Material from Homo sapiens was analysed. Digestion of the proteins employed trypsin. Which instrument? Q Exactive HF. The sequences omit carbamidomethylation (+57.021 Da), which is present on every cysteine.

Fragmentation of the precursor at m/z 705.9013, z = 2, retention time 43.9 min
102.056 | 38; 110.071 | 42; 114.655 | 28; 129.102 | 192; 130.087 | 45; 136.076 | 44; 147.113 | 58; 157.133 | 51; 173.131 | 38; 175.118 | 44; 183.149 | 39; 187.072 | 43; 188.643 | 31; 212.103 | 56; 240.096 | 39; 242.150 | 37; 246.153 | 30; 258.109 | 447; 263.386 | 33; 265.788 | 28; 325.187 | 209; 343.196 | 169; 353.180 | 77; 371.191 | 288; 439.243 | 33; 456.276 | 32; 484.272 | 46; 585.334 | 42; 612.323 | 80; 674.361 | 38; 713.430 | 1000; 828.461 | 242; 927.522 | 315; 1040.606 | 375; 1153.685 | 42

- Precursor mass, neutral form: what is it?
  Subtract 1.00728 from the m/z and multiply the result by 2: 1409.788 Da.

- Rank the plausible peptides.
  1. EGAIIVDPARELK [0.99]

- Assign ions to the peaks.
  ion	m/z
a1+	102.056
y1-H2O+	129.102
y1-NH3+	130.087
y1+	147.113
b2+	187.072
b3-H2O+	240.096
int. GAI	242.150
b3+	258.109
a4+	343.196
b4-H2O+	353.180
b4+	371.191
b5+	484.272
y6+	713.430
y7+	828.461
y8+	927.522
y9+	1040.606
y10+	1153.685

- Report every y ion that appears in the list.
  y1, y6, y7, y8, y9 and y10.

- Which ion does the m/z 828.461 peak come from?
  The peak at m/z 828.461 is assigned to y7+, which represents the last 7 residues (DPARELK), charge 1+.

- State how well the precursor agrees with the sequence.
  Taking 705.9012 as the calculated m/z, the error equals +0.2 ppm.